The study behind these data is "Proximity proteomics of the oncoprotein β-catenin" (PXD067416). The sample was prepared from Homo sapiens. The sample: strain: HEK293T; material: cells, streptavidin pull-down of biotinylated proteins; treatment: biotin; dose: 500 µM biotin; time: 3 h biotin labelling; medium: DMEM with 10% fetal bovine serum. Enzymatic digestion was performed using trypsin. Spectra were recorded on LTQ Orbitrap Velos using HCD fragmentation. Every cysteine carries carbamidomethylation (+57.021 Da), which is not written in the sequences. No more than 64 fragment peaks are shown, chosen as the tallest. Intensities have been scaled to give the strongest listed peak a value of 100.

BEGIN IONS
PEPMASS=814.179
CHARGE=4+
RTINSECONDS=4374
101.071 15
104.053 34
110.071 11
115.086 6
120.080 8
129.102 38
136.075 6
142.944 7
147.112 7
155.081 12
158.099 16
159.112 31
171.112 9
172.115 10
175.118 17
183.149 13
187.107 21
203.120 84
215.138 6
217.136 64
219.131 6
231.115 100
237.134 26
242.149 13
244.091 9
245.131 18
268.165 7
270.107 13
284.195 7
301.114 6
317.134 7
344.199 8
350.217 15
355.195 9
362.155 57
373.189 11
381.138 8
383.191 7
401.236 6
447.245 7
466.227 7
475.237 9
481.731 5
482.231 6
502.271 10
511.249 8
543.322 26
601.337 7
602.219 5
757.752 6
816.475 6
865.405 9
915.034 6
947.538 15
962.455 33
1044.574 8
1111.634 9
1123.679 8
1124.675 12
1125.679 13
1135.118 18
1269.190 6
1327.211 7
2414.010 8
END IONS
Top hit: MVMIQDGPLPTGADKPLRITGDAFKVQQAR
Certainty: strong
Competing matches: none in contention
Mods: none; Chemical formula: C142H237N41O42S2; Monoisotopic mass: 3252.7111 Da; Bond coverage: 8 of 29; Order taken from the database: M1-V2, Q5-L9, P10-D22, A23-K25, Q27-A29
Interpreted peaks:
101.071  imm Q
104.053  imm M
120.080  imm F
175.118  y1
203.120  a2
231.115  b2
244.091  internal GAD
268.165  internal GPL
270.107  internal DGP
301.114  internal QDG
344.199  internal VMI
362.155  b3
373.189  internal MIQ
383.191  internal DGPL
447.245  a4
475.237  b4
502.271  y4
601.337  y5
947.538  y8
1135.118  y21²⁺